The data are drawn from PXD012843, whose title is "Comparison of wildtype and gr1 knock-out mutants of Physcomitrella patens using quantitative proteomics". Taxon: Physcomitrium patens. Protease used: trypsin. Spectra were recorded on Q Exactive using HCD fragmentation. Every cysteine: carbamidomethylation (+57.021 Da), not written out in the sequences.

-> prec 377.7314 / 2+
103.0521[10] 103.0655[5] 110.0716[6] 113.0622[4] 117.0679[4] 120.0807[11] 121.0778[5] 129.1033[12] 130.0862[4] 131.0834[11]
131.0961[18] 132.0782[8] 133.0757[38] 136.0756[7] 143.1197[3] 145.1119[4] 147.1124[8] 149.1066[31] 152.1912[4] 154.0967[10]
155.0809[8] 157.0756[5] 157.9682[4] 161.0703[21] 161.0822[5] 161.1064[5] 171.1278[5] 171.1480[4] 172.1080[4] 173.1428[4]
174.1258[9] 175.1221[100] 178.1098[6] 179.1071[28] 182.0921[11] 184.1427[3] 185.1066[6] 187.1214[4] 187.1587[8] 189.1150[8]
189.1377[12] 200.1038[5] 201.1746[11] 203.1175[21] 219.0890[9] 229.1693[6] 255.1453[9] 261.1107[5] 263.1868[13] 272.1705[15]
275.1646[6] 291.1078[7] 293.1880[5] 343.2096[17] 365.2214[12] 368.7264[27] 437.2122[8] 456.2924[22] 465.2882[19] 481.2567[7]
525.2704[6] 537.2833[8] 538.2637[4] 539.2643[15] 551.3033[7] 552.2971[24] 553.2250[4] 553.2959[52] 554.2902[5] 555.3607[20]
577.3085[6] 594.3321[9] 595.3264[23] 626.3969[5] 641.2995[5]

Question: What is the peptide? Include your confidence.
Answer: QAVLAPR (confident, 99%)

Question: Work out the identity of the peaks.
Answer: {"172.1080": "a2", "175.1221": "y1", "182.0921": "b2-H2O", "200.1038": "b2", "255.1453": "y2-NH3", "272.1705": "y2", "343.2096": "y3", "368.7264": "prec-H2O 2+", "456.2924": "y4", "465.2882": "b5-H2O", "555.3607": "y5", "626.3969": "y6"}

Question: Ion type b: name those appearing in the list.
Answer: b2.